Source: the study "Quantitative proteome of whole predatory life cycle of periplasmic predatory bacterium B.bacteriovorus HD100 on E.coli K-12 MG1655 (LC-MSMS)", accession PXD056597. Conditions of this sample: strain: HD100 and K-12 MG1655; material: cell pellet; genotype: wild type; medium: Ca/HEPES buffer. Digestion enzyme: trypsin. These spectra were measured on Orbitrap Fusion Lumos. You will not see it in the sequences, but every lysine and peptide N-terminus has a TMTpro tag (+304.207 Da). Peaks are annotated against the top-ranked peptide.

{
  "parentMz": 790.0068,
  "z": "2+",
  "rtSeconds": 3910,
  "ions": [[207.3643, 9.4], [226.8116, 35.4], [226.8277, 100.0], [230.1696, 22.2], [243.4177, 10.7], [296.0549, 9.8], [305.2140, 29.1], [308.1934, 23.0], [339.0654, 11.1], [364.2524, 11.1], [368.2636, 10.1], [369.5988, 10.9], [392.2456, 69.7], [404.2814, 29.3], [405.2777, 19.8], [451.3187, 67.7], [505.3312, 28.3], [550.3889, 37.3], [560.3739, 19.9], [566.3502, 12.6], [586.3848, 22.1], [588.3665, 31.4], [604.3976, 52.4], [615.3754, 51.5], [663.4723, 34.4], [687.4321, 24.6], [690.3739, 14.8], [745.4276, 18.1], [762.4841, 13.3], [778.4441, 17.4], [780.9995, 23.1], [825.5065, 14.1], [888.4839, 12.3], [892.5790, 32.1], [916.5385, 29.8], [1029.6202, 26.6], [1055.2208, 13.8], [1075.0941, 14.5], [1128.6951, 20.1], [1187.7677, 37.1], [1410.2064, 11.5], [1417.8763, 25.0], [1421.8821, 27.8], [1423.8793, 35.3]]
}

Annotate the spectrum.
392.2456 is b1+, 451.3187 is y1+, 550.3889 is y2+, 1187.7677 is y8+, 663.4723 is y3+, 892.5790 is y5+, 588.3665 is b3+, 916.5385 is b6+, 305.2140 is intact tag, 1029.6202 is b7+, 687.4321 is b4+, 780.9995 is p-H2O++, 1128.6951 is b8+, 560.3739 is a3+, 364.2524 is a1+

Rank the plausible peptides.
  SPVVTQIVK, probability 99%

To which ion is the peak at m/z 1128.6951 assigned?
The ion observed at m/z 1128.6951 is b8+. It represents the first 8 residues (SPVVTQIV), charge 1+.

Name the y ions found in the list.
y1, y2, y3, y5 and y8.

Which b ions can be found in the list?
b1, b3, b4, b6, b7 and b8.